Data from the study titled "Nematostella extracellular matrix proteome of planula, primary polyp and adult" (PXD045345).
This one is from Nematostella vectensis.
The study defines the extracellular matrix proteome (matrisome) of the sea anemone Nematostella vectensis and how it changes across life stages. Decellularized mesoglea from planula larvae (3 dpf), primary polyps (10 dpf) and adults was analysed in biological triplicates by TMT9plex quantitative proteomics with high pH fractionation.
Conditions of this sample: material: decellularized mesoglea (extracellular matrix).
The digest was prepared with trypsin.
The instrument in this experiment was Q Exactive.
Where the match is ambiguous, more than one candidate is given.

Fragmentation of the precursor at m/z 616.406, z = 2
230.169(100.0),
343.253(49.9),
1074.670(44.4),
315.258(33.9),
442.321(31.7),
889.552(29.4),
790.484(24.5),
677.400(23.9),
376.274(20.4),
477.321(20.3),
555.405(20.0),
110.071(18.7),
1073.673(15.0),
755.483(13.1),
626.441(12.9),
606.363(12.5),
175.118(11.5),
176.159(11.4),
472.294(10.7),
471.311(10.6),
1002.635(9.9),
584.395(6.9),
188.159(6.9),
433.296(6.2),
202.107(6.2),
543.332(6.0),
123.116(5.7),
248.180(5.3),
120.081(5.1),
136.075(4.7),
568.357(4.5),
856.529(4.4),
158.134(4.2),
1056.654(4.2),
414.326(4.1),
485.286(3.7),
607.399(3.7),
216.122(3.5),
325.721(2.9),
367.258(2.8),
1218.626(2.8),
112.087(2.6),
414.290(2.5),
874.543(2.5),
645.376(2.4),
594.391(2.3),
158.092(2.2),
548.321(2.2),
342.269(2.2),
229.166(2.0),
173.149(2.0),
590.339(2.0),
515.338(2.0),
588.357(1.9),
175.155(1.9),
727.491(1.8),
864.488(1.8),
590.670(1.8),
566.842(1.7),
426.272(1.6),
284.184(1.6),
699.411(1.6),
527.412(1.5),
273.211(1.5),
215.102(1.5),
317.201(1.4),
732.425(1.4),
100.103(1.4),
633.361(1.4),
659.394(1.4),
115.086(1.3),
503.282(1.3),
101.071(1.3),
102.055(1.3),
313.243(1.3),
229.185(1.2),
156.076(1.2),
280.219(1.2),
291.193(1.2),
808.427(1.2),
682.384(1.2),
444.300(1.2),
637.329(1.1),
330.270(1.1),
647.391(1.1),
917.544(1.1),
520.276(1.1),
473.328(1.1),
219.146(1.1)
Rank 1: [TMT6plex]-IVLAETK[TMT6plex]
Chance of being right: 99%
Runners-up: none close
Modified residues: a TMT 6/10/11-plex tag on the N-terminus and a TMT 6/10/11-plex tag on K7
Formula: C51[13C]8H104N10[15N]2O15
Explained intensity: 59%
Backbone bonds with an ion: 6 of 6
Protein: RNA-binding protein pno1 (pno1, A7RP64)
Position in protein: 188-194
Taxon: Nematostella vectensis
Ion assignments: 102.06 Imm-E | 230.17 whole tag | 315.26 a1 | 343.25 b1 | 376.27 y1 | 414.33 a2 | 442.32 b2 | 477.32 y2 | 527.41 a3 | 555.41 b3 | 588.36 y3-H2O | 606.36 y3 | 607.40 parent-H2O++ | 626.44 b4 | 659.39 y4-H2O | 677.40 y4 | 727.49 a5 | 755.48 b5 | 790.48 y5 | 856.53 b6 | 889.55 y6